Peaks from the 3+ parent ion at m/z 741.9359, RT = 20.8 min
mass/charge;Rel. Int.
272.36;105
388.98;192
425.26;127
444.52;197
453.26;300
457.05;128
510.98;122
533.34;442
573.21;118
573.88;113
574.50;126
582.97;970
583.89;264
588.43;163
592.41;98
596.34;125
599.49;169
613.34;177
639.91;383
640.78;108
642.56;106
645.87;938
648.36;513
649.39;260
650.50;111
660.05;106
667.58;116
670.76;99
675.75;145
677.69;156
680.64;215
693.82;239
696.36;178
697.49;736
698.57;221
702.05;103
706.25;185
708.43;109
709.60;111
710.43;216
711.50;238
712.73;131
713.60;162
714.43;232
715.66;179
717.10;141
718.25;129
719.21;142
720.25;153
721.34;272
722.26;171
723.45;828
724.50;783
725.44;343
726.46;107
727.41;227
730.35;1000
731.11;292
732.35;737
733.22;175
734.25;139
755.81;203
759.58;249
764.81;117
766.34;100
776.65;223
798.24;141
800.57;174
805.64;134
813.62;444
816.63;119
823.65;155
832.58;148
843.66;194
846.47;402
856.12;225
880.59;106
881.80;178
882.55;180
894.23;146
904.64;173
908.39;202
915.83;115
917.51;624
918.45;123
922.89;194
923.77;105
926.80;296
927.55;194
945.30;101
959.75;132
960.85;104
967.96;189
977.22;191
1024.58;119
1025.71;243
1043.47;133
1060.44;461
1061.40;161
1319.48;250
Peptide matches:
1. C(pam)DGDHDC(cam)ADGSDEKDC(cam)TPR, 0.75
Assigned peaks: 582.97 y10^2, 645.87 y17^3, 917.51 b16-H2O^2, 648.36 y5, 1060.44 b9, 813.62 y14^2, 533.34 y4, 846.47 b15^2, 453.26 y7^2, 649.39 y5+i, 1319.48 b12, 1025.71 y18^2 or b18^2, 714.43 b6, 755.81 y13^2, 977.22 b17^2, 967.96 y17^2 or b17-H2O^2, 1061.40 b9+i, 272.36 y2, 945.30 b8

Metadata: Species: Mus musculus. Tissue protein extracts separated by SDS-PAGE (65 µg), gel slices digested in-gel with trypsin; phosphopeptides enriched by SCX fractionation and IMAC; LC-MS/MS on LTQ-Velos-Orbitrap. Experimental condition: run type: fraction series; material: brain; extract: whole proteome, in-gel tryptic digest; fraction: 1. Proteins were proteolysed with trypsin. The data were collected using CID fragmentation. Fragment masses are of low resolution, good to about 0.5 m/z.